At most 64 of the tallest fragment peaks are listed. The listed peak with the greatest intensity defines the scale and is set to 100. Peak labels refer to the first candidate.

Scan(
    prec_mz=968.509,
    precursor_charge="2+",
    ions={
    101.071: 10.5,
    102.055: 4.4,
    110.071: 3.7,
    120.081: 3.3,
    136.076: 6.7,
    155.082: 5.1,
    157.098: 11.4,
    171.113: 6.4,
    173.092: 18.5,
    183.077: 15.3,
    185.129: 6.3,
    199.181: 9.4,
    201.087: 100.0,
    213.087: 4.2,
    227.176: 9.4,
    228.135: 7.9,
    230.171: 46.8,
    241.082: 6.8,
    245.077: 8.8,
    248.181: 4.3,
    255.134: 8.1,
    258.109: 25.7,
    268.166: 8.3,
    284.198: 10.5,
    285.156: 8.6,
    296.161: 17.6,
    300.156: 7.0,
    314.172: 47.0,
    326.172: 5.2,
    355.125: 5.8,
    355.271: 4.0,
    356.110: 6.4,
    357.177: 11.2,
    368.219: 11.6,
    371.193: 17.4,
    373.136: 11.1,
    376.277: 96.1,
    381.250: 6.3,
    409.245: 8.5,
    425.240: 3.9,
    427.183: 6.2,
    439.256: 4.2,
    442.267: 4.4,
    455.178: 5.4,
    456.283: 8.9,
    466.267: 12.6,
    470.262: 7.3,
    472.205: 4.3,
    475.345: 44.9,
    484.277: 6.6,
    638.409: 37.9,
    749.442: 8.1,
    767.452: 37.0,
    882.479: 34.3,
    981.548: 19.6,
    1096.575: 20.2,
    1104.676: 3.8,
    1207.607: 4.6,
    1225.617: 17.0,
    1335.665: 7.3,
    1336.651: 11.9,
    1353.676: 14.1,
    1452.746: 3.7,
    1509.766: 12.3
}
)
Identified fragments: 376.277 = y_1, 475.345 = y_2, 638.409 = y_3, 767.452 = y_4, 882.479 = y_5, 981.548 = y_6, 1096.575 = y_7, 1225.617 = y_8, 1353.676 = y_9, 1452.746 = y_10, 1509.766 = y_11, 201.087 = b_2, 314.172 = b_3, 484.277 = b_5, 749.442 = y_4-H2O, 1207.607 = y_8-H2O, 1335.665 = y_9-H2O, 1336.651 = y_9-NH3, 183.077 = b_2-H2O, 296.161 = b_3-H2O, 409.245 = b_4-H2O, 466.267 = b_5-H2O, 102.055 = a_1, 173.092 = a_2, 456.283 = a_5, 157.098 = int. GV, 171.113 = int. LG, 185.129 = int. AL, 199.181 = int. LL-CO, 227.176 = int. LL, 228.135 = int. VQ, 245.077 = int. ED, 258.109 = int. QE, 284.198 = int. LLG, 285.156 = int. GVQ, 355.125 = int. QED-H2O, 357.177 = int. VQE, 373.136 = int. QED, 472.205 = int. VQED, 101.071 = immonium Q, 136.076 = immonium Y, 230.171 = cleaved tag
Sequence: EALLGVQEDVDEYVK(tmt), 99%
PTMs: a TMT 6/10/11-plex tag on K15 | Formula: C83[13C]4H139N18[15N]O30 | Explained intensity: 86% | Bond coverage: 13 of 14 | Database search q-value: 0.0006 | Protein: Reticulocalbin-2 (RCN2, Q14257) | Protein positions: 42-56 | Neutral mass: 1935.003 Da | Order not shown by the fragments: E1-A2

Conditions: The sample under study is from Homo sapiens. The sample: strain: iPSC line with NKX2-1 GFP and SFTPC tdTomato reporters; material: iPSC-derived alveolar epithelial type 2 cells; genotype: doxycycline-inducible KRAS G12D in AAVS1; extract: whole proteome; tmt mix: doxycycline vs vehicle. Protease used: trypsin. The experiment used Q Exactive HF-X as its mass spectrometer. Processing: isotope clusters collapsed and converted to charge 1; other peaks left as measured.